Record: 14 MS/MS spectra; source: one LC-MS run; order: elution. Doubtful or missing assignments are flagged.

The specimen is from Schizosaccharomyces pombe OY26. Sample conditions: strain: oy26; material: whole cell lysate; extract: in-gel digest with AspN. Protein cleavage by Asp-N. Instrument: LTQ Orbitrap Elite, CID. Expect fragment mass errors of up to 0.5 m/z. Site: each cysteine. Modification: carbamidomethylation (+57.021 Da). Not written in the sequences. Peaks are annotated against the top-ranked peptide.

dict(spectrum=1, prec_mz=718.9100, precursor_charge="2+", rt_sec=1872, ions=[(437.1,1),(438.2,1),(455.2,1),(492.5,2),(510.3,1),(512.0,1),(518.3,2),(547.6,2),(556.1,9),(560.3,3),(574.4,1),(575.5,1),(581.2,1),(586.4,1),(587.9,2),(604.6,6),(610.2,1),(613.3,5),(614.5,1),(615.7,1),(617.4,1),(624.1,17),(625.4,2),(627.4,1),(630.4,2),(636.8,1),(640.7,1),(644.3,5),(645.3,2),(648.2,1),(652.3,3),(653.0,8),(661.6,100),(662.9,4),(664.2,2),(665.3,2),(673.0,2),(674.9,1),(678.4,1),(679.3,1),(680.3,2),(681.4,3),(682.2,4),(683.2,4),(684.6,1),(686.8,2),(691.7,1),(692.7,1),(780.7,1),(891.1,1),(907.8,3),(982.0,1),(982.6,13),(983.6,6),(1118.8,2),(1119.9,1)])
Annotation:
661.6  y11^2+
982.6  y8
556.1  y9^2+
983.6  y8 13C
644.3  y5
681.4  b11^2+
665.3  b6
645.3  y5 13C
Peptide: DPNKPLKRFHKG (high)
Modifications: none; Cleavages seen: 6 of 11; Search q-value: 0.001; Organism: Schizosaccharomyces pombe; Order not fixed by the main ion series: P2-N3, P5-L6, R8-K11

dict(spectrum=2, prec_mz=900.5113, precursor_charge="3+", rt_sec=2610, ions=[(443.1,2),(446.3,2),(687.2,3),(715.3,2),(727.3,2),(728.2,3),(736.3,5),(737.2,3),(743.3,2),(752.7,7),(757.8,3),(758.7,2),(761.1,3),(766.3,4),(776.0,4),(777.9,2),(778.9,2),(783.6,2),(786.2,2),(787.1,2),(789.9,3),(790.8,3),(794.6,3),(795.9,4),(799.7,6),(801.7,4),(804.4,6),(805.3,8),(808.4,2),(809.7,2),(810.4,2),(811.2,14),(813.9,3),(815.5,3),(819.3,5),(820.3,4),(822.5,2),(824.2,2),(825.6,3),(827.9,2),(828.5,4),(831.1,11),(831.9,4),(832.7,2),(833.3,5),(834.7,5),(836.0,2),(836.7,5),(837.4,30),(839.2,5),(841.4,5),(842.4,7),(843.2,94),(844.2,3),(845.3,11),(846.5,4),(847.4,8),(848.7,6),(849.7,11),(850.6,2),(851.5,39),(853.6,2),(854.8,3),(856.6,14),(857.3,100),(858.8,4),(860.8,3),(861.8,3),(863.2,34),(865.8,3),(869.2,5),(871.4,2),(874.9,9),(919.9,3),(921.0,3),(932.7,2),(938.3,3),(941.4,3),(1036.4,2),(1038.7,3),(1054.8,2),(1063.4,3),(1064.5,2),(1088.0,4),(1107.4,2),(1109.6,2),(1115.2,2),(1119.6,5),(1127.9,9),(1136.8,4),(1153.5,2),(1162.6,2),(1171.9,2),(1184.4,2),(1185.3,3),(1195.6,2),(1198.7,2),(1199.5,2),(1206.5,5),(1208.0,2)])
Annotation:
863.2  b15^2+
1127.9  b19^2+
819.3  y7
Peptide: PSAPRKQSKTYKVPRRPFESARL (fairly high)
Modifications: none; Cleavages seen: 3 of 22; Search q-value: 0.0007; Order not fixed by the main ion series: P1-R15, P17-E19, S20-L23

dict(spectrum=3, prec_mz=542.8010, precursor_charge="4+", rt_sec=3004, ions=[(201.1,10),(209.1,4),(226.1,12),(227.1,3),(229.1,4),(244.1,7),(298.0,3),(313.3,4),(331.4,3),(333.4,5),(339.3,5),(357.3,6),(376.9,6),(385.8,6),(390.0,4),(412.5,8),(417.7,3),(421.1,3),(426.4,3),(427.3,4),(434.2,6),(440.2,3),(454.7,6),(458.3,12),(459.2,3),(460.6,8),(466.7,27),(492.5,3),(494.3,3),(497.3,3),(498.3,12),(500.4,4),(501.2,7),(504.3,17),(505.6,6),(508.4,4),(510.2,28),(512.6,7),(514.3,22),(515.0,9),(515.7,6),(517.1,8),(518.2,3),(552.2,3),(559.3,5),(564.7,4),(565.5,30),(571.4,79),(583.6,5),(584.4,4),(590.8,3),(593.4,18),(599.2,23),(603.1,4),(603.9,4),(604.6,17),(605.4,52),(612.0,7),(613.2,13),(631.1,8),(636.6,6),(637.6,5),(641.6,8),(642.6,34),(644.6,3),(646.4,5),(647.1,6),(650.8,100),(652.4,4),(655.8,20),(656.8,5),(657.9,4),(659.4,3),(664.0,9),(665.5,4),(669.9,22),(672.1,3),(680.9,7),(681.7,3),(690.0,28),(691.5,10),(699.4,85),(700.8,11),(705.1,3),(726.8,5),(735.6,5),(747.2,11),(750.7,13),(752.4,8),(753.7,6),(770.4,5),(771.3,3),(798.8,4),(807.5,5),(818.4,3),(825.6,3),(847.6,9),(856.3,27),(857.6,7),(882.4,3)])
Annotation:
650.8  y12^2+
571.4  y16^3+
642.6  y18^3+
856.3  y16^2+
593.4  y11^2+
750.7  y14^2+
458.3  b4
226.1  b2-H2O
752.4  b7-H2O
244.1  b2
357.3  b3
770.4  b7
459.2  b4 13C
Peptide: DKITPNTVNWKKVNKAPASG (high)
Modifications: none; Cleavages seen: 7 of 19; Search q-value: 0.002; Organism: Schizosaccharomyces pombe; Order not fixed by the main ion series: D1-K2, P5-N6, W10-G20

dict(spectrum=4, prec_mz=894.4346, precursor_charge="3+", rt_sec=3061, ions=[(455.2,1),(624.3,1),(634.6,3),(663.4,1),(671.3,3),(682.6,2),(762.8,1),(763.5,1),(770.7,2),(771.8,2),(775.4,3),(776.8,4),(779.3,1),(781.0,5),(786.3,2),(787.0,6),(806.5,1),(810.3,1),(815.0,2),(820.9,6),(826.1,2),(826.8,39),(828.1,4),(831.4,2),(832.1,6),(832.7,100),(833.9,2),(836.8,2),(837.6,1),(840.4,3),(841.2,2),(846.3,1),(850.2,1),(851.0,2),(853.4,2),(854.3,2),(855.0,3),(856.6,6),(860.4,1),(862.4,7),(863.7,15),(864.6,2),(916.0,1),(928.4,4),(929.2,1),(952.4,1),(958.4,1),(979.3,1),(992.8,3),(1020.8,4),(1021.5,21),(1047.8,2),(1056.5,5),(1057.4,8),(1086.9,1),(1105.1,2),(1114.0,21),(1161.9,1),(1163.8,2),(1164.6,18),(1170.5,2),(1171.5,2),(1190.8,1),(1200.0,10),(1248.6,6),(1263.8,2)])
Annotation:
832.7  y23^3+
826.8  y23-H2O^3+ or y23-NH3^3+
1021.5  y18^2+
1114.0  y20^2+
1200.0  y22^2+ or b23^2+
1056.5  y19^2+
828.1  y14^2+
992.8  y17^2+
682.6  y6
Peptide: DAPATNAGEAEEEEGWTKIGKGRKH (fairly high)
Modifications: none; Cleavages seen: 7 of 24; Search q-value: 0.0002; Organism: Schizosaccharomyces pombe; Order not fixed by the main ion series: D1-A2, P3-T5, E9-E11, E12-I19, G20-H25

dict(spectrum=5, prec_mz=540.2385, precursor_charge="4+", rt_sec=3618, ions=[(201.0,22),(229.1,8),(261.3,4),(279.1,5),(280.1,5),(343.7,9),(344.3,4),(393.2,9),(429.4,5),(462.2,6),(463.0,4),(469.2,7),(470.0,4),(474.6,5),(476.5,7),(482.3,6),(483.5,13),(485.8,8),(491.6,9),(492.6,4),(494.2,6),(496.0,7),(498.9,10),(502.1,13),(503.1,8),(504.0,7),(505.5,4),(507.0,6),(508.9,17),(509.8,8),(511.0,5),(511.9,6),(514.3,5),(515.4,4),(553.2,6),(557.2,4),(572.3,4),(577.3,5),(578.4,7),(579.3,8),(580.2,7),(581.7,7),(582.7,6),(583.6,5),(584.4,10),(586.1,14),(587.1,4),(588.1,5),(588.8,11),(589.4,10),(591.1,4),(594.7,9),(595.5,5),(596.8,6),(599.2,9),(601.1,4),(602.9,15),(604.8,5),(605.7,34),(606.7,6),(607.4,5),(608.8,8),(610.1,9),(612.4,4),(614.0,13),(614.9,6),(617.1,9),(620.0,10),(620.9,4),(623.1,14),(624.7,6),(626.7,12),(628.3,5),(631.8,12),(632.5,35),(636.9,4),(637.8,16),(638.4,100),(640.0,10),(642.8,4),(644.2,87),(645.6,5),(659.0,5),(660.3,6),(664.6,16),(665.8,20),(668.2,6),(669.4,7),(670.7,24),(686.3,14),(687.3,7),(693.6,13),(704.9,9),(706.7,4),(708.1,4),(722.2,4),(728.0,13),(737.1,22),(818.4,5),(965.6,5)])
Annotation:
644.2  y16^3+
632.5  b16^3+
737.1  b12^2+
201.0  a2 or y3^2+
686.3  y6
693.6  b11^2+
502.1  y4
620.0  b10^2+
229.1  b2
687.3  y6 13C
Peptide: DIFNGRKYEDM(+15.99)SPSTHNM (high)
Modifications: oxidation on M11; Cleavages seen: 6 of 17; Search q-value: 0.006; Order not fixed by the main ion series: D1-I2, F3-D10, P13-S14, T15-H16, N17-M18

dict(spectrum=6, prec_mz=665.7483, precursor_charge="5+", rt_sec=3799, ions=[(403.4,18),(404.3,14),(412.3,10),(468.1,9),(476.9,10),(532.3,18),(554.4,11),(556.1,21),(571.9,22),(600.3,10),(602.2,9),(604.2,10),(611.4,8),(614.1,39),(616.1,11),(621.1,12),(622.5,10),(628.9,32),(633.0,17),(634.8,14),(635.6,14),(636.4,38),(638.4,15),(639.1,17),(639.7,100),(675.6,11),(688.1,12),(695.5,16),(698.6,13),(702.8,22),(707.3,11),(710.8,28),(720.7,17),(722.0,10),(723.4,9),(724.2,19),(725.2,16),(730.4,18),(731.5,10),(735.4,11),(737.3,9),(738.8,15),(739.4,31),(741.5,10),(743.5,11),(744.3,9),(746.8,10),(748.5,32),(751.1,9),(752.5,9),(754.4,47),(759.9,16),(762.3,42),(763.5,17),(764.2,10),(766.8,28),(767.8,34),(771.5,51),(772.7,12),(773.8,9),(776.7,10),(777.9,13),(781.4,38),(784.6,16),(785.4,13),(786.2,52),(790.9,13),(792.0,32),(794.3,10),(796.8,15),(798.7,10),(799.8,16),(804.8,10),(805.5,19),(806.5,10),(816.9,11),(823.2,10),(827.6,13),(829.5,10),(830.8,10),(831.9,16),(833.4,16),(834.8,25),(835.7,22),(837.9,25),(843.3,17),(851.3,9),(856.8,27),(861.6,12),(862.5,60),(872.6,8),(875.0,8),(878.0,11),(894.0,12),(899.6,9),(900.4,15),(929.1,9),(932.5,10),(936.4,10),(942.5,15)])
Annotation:
754.4  b19^3+
781.4  b7-H2O
792.0  b20^3+
532.3  y4
695.5  y5
Peptide: DQEKQIGNENYKKRNFPVAIEQYKKAW (high)
Modifications: none; Cleavages seen: 4 of 26; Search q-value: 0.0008; Organism: Schizosaccharomyces pombe; Order not fixed by the main ion series: D1-A19, E21-Q22, K24-W27

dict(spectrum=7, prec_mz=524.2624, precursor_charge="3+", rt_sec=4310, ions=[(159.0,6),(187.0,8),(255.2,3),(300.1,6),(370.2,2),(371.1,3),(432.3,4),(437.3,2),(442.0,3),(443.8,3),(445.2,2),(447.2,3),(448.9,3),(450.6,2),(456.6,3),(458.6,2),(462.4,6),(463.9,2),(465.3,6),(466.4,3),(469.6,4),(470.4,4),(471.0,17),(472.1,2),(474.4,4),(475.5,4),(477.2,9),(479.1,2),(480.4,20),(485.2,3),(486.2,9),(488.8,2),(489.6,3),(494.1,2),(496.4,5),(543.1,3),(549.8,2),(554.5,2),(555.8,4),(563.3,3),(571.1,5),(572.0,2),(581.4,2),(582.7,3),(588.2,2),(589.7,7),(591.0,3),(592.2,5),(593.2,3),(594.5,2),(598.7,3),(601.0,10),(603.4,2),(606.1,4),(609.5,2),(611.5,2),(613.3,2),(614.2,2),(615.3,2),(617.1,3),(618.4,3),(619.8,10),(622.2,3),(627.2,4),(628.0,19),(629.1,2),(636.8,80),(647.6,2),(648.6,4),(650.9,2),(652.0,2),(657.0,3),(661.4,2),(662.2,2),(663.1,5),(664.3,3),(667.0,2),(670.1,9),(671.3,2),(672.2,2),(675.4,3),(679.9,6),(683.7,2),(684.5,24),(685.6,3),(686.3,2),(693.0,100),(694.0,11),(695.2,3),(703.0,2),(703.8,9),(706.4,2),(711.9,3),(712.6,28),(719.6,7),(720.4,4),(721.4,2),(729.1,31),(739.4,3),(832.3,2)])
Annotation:
693.0  y12^2+
636.8  y11^2+
712.6  b13^2+
601.0  y10^2+
703.8  b13-NH3^2+ or b13-H2O^2+
486.2  y13^3+
187.0  b2
300.1  b3
371.1  b4
739.4  y6
832.3  b8
Peptide: DALAKFGEFKSTQE (high)
Modifications: none; Cleavages seen: 6 of 13; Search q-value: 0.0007; Organism: Schizosaccharomyces pombe; Order not fixed by the main ion series: K5-E8, F9-Q13

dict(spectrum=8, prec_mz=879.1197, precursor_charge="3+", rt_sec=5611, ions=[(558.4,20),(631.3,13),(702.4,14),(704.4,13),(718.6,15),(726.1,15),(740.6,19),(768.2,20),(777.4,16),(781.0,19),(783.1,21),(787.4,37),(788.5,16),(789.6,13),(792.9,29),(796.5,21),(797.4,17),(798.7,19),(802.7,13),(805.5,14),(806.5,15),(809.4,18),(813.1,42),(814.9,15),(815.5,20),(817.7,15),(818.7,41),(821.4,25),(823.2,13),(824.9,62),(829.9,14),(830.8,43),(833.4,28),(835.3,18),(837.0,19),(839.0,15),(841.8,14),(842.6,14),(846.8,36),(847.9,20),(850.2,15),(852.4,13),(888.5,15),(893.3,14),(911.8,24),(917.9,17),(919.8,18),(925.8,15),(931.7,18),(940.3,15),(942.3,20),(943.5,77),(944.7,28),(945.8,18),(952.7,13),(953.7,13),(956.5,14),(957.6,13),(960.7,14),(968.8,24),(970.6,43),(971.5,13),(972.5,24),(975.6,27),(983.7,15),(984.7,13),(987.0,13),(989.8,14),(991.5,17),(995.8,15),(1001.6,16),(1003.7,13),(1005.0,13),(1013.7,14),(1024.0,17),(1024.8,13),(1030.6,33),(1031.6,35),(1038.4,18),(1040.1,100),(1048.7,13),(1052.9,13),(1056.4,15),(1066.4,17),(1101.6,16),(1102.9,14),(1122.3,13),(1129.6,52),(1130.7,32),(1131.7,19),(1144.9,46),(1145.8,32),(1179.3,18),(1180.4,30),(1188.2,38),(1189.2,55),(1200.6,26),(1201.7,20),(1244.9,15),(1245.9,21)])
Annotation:
943.5  y9
1129.6  y10
1144.9  b21^2+
1188.2  b22^2+
787.4  y22^3+ or b7-H2O
846.8  b15^2+
1130.7  y10 13C
1180.4  y22^2+
944.7  y9 13C
1200.6  y11
972.5  y18^2+
815.5  y7
558.4  y5
1201.7  y11 13C
1066.4  b9
718.6  b13^2+
1244.9  b23^2+ or y23-H2O^2+
805.5  b7
Peptide: (+42.01)-SFEGKTITCKAAVAWGAKEPLSIE (high)
Modifications: acetylation on the N-terminus; Cleavages seen: 11 of 23; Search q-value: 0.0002; Organism: Schizosaccharomyces pombe; Order not fixed by the main ion series: S1-F2, E3-T6, T8-C9, K10-V13, G16-A17, K18-E19, P20-L21, I23-E24

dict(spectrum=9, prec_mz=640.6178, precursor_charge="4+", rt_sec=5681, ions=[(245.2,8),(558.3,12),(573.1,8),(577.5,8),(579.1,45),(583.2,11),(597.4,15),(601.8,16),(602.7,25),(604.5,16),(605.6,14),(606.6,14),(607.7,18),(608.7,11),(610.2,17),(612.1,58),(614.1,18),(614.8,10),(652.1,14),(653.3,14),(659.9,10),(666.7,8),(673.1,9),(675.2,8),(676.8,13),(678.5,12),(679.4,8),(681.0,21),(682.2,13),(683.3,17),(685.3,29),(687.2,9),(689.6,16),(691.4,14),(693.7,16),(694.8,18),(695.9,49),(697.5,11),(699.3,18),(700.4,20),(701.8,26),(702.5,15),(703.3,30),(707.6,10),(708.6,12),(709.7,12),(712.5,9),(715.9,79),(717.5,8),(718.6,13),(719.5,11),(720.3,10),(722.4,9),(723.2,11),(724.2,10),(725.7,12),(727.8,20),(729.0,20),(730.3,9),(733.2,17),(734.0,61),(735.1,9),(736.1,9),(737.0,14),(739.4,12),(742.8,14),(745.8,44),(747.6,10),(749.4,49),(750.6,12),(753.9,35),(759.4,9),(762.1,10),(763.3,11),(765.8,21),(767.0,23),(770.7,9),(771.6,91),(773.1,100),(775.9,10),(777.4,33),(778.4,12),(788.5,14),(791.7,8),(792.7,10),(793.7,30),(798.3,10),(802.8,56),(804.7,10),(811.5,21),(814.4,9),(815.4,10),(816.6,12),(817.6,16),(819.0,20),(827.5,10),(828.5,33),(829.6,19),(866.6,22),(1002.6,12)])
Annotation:
773.1  y21^3+
715.9  y6
802.8  b15^2+
749.4  y20^3+
579.1  y10^2+
828.5  y7
602.7  y5
829.6  y7 13C
Peptide: DKAFKESAARAIDSLKIINELVK (high)
Modifications: none; Cleavages seen: 7 of 22; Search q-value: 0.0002; Organism: Schizosaccharomyces pombe; Order not fixed by the main ion series: D1-K2, F4-D13, S14-L15, N19-K23

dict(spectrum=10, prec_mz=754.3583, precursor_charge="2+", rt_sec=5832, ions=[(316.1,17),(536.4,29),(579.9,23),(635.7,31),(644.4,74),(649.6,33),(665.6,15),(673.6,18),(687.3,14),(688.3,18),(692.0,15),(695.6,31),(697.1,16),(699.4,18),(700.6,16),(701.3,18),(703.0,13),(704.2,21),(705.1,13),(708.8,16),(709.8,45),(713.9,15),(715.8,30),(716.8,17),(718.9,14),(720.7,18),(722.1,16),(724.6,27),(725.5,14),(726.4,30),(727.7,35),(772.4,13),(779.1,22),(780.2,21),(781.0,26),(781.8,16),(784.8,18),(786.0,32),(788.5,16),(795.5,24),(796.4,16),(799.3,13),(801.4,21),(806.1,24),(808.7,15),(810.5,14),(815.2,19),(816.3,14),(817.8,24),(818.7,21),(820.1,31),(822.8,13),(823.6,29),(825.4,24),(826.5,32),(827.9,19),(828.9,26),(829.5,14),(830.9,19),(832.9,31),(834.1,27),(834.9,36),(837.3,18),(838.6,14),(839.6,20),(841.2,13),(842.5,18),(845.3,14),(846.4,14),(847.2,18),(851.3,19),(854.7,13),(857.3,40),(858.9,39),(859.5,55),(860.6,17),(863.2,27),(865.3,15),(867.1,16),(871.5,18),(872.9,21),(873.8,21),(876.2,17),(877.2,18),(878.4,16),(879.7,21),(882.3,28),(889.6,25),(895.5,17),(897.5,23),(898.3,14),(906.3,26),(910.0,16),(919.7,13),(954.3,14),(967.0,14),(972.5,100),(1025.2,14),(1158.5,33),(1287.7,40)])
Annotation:
972.5  b9
644.4  b11^2+
859.5  b8
1287.7  b11
1158.5  b10
649.6  y5
536.4  y4
842.5  b8-NH3
860.6  b8 13C
697.1  y12^2+
Peptide: DATTKENVIWEMA (high)
Modifications: none; Cleavages seen: 5 of 12; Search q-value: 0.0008; Organism: Schizosaccharomyces pombe; Order not fixed by the main ion series: A2-V8, M12-A13

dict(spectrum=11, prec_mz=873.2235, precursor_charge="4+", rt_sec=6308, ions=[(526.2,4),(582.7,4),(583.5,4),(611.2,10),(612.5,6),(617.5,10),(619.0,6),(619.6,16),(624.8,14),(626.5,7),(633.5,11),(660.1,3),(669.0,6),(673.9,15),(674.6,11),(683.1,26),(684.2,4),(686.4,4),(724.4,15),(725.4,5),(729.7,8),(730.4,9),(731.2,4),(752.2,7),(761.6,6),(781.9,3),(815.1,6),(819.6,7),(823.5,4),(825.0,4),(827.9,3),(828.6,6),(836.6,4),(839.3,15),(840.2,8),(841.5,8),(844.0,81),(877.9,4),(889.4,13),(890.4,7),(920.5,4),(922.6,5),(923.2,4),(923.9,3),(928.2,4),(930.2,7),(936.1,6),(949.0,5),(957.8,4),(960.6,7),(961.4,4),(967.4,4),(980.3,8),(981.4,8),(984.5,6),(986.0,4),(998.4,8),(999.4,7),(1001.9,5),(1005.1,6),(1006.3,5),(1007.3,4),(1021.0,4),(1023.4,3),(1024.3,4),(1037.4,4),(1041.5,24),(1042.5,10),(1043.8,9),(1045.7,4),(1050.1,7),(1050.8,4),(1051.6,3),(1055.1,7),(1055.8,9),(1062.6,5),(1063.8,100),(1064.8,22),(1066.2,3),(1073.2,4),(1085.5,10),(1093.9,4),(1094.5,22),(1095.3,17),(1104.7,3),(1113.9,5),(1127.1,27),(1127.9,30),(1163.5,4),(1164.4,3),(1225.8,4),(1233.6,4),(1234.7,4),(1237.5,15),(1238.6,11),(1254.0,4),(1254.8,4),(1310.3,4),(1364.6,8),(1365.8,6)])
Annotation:
1063.8  y19^2+
1127.1  b20^2+
683.1  b12^2+
1041.5  y9
619.6  y11^2+
724.4  y6
1237.5  y11
633.5  b11^2+
1238.6  y11 13C
611.2  y5
1042.5  y9 13C
1364.6  b12
984.5  y8
922.6  b8
725.4  y6 13C
686.4  b6
823.5  b7
Peptide: (+42.01)-STKLVDHVEITVPTGKTYIQPVGLFINNQHV (high)
Modifications: acetylation on the N-terminus; Cleavages seen: 10 of 30; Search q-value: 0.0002; Organism: Schizosaccharomyces pombe; Order not fixed by the main ion series: S1-D6, E9-T11, P13-Q20, P21-V22, L24-F25, N27-V31

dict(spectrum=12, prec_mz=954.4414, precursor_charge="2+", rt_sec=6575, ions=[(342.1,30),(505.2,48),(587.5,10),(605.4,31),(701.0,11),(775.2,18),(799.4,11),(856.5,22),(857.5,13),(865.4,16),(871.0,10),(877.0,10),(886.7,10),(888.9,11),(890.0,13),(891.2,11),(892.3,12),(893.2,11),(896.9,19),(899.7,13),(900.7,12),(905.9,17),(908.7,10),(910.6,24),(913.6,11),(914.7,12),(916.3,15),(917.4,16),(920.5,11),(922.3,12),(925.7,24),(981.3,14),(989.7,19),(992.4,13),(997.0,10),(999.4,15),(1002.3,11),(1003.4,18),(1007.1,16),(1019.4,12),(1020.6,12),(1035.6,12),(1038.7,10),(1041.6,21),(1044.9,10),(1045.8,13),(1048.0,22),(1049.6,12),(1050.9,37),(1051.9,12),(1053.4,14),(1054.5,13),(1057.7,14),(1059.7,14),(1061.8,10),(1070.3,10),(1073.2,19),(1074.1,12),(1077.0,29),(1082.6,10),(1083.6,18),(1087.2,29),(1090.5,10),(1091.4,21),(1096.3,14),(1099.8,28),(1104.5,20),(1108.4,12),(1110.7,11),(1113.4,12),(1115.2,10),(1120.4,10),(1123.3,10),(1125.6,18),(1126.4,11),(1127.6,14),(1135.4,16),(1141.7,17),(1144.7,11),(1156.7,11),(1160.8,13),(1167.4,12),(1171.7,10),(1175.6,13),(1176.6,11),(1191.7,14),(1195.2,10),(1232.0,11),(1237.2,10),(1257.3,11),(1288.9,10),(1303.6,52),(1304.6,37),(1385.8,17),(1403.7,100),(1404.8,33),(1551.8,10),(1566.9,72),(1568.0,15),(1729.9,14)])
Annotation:
1403.7  b13
1566.9  b14
1303.6  y11
505.2  y3
1404.8  b13 13C
605.4  b5
342.1  y2
856.5  b8-H2O or b15-H2O^2+
1091.4  y9
1104.5  b10
896.9  y15^2+
1003.4  b9
1385.8  b13-H2O
1568.0  b14 13C
1729.9  b15
1191.7  b11
799.4  b7-H2O
1551.8  y13
Peptide: DLKFTPDGETSLVYYC (high)
Modifications: only the fixed ones; Cleavages seen: 10 of 15; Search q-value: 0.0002; Organism: Schizosaccharomyces pombe; Order not fixed by the main ion series: L2-K3, F4-T5, P6-D7, G8-E9, L12-V13

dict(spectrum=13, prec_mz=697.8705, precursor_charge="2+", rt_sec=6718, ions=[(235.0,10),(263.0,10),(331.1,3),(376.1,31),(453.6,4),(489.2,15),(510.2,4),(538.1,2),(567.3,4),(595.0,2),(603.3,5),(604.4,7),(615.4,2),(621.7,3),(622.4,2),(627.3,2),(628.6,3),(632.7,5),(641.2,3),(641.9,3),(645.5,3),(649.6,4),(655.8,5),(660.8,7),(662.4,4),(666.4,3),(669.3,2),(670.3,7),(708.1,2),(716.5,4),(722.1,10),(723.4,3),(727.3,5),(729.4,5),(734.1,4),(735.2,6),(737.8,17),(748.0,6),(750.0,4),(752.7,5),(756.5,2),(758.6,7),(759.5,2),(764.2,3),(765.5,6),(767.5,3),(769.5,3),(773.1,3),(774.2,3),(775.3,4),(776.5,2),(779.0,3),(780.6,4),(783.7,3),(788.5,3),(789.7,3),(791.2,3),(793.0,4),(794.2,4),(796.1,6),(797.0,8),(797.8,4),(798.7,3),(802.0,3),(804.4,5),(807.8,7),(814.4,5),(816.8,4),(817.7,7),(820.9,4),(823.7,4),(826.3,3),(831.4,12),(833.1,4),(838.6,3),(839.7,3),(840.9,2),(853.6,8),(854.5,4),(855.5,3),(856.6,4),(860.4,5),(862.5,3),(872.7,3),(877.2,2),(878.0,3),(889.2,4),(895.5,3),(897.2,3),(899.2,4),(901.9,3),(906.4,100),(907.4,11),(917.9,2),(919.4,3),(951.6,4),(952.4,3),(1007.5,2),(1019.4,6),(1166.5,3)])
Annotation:
906.4  y8
376.1  b3
489.2  b4
907.4  y8 13C
263.0  b2
235.0  a2
1019.4  y9
567.3  y5
1166.5  b10
Peptide: DFLIPIESHNPI (high)
Modifications: none; Cleavages seen: 5 of 11; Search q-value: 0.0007; Organism: Schizosaccharomyces pombe; Order not fixed by the main ion series: D1-F2, P5-E7, S8-N10, P11-I12

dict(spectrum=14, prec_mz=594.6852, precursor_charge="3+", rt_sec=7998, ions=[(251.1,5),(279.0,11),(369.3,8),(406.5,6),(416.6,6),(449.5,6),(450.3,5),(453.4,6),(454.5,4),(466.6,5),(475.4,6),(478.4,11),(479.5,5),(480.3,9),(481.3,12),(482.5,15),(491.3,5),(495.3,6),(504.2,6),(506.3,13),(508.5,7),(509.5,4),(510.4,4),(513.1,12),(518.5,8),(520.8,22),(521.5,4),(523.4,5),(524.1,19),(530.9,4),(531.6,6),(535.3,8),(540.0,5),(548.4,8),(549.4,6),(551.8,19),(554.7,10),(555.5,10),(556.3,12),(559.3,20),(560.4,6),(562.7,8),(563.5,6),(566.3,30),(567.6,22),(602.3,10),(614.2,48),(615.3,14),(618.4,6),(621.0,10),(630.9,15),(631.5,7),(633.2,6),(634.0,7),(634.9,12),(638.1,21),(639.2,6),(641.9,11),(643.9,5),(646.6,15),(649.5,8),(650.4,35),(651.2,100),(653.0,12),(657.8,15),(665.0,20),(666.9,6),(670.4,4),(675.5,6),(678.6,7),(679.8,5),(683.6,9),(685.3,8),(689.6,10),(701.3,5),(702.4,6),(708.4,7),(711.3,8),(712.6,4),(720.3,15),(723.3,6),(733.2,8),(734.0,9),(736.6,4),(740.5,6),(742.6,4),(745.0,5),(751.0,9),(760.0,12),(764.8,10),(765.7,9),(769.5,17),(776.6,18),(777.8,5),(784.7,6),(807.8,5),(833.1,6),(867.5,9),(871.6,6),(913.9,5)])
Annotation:
776.6  b15^2+
634.9  y12^2+
478.4  b9-H2O^2+
Peptide: DALVDFLAKSPLPAILV (low)